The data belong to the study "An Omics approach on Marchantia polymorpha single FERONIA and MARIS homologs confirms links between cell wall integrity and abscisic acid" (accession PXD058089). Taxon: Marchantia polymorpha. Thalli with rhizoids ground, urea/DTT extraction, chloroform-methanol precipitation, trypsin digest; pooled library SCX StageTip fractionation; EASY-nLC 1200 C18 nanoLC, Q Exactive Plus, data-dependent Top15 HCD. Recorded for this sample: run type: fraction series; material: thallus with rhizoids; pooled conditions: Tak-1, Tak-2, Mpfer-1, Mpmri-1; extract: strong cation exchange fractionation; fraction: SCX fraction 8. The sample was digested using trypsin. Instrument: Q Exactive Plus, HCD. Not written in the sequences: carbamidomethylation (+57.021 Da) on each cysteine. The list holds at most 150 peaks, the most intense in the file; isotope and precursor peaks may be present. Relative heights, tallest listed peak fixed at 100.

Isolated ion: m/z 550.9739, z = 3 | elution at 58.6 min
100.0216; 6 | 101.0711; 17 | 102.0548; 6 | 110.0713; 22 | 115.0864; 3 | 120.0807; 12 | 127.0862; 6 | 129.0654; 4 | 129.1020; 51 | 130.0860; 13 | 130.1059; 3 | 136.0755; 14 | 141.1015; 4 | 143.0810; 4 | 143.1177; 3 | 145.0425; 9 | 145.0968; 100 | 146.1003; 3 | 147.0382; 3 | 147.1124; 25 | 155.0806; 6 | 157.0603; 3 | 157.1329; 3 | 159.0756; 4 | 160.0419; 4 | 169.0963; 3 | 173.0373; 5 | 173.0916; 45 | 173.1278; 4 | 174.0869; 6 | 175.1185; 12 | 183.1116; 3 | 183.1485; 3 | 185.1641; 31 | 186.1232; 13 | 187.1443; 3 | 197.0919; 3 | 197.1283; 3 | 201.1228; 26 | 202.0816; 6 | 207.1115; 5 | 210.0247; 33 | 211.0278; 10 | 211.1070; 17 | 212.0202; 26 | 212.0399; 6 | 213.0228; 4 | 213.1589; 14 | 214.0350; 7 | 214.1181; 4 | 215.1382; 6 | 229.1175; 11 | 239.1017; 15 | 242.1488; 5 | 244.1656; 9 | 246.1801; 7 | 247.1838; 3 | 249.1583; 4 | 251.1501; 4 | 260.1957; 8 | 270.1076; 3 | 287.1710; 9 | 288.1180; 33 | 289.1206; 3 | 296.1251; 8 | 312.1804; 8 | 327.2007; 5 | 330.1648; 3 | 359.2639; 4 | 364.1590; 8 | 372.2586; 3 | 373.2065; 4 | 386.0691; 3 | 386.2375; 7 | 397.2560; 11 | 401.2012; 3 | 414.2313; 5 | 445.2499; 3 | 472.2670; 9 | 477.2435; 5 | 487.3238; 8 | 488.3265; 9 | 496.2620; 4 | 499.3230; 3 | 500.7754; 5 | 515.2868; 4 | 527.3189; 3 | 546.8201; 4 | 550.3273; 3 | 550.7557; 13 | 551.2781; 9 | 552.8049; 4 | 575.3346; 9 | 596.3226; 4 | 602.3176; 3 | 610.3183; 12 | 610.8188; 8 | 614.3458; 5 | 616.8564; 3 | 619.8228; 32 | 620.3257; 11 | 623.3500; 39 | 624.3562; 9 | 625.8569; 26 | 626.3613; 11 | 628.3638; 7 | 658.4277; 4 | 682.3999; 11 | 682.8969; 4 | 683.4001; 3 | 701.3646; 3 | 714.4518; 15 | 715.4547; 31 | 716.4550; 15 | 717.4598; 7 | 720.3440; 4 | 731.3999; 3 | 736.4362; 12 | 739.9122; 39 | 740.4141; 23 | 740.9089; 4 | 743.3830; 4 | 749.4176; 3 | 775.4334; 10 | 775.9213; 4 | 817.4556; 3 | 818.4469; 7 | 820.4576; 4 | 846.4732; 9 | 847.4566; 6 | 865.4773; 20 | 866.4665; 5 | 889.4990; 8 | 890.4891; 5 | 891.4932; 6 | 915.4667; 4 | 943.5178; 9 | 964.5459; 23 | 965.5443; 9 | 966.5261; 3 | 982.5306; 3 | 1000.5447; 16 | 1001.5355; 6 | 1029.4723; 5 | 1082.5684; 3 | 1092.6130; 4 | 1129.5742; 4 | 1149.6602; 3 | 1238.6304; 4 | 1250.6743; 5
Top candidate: TADITGKVELPEHIK (0.99)
Modified residues: none | Molecular formula: C73H123N19O24 | Calculated monoisotopic mass: 1649.8988 Da | Mass error: +0.6 ppm | Backbone bonds with an ion: 13 of 14
Assignments: a2 145.0968, y1-H2O 129.1020, b2 173.0916, y5 623.3500, y13 2+ 739.9122, b3 288.1180, y11 2+ 625.8569, y1 147.1124, y8 964.5459, y13 2+ isotope 740.4141, imm. H 110.0713, y7 865.4773, y1-NH3 130.0860, y6 736.4362, y11 2+ isotope 626.3613, y3 397.2560, y12 2+ 682.3999, y14 2+ 775.4334, y8 isotope 965.5443, y5 isotope 624.3562, y10 2+ 575.3346, internal TGK 287.1710, internal PEH 364.1590, y5 2+ 312.1804, y2 260.1957, internal TGKV 386.2375, imm. E 102.0548, b2-H2O 155.0806, y7-H2O 847.4566, internal LPEH 477.2435, internal GKVE 414.2313, b9 915.4667, a4 373.2065, y9 2+ 546.8201, y12 2+ isotope 682.8969, y13 2+ 2nd isotope 740.9089, internal DIT 330.1648, y10 1149.6602, a2 isotope 146.1003, y1-H2O isotope 130.1059, b3-H2O 270.1076, b3 isotope 289.1206, y11-H2O 2+ 616.8564, y12 2+ 2nd isotope 683.4001, y13-NH3 2+ 731.3999, b4 401.2012